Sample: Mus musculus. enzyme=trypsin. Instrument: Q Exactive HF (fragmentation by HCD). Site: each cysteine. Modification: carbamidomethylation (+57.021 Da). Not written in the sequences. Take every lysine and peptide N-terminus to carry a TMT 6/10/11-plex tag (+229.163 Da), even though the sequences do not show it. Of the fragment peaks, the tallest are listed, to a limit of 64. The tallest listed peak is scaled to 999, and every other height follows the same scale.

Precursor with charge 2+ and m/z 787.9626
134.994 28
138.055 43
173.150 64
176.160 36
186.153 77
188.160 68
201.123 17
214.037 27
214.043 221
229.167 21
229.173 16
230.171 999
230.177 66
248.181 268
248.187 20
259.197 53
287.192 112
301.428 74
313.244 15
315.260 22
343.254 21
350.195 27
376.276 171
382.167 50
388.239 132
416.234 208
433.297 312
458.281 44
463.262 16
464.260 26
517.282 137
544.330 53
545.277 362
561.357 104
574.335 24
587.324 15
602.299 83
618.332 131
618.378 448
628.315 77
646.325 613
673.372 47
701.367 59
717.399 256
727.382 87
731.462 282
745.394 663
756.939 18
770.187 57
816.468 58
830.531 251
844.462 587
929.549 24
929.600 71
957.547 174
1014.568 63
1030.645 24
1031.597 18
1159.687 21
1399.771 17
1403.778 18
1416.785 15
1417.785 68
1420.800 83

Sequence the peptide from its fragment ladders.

Precursor m/z 787.9626, charge 2+, neutral mass 1573.911 Da.

y series | from C-terminus | start H2O + H+ (19.018):
y1 376.276: +357.258 = K(+229.16)
y2 433.297: +57.021 = G
y3 561.357: +128.060 = Q
y4 618.378: +57.021 = G
y5 731.462: +113.084 = L/I
y6 830.531: +99.069 = V
y7 929.600: +99.069 = V
y8 1030.645: +101.045 = T
y9 1159.687: +129.042 = E
From: last y ion; to: whole peptide (MH+); difference: 415.23 = a gap that could be W, or A + D, or E + G, after taking off the terminal +229.16

b ions: N-terminus first, starting mass one proton (1.007):
b1 287.192: +286.185 = G with the terminal +229.16
b2 416.234: +129.042 = E
b3 545.277: +129.043 = E
b4 646.325: +101.048 = T
b5 745.394: +99.069 = V
b6 844.462: +99.068 = V
b7 957.547: +113.085 = L/I
b8 1014.568: +57.021 = G
From the end of the b ladder to the whole peptide (MH+, less water): 542.34 = a gap that this step does not resolve

With a calculated mass of 1573.908 Da, GEETVVIGQGK is the matched peptide. The steps do not tell L from I, so the letters chosen there are not shown by the ladders.

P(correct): 0.99
Fragment ions: 201.123 -> internal-TV, 230.171 -> cleaved tag, 259.197 -> a1, 287.192 -> b1, 376.276 -> y1, 388.239 -> a2, 416.234 -> b2, 433.297 -> y2, 517.282 -> a3, 544.330 -> y3-NH3, 545.277 -> b3, 561.357 -> y3, 618.332 -> a4, 618.378 -> y4, 628.315 -> b4-H2O, 646.325 -> b4, 717.399 -> a5, 727.382 -> b5-H2O, 731.462 -> y5, 745.394 -> b5, 816.468 -> a6, 830.531 -> y6, 844.462 -> b6, 929.549 -> a7, 929.600 -> y7, 957.547 -> b7, 1014.568 -> b8, 1030.645 -> y8, 1159.687 -> y9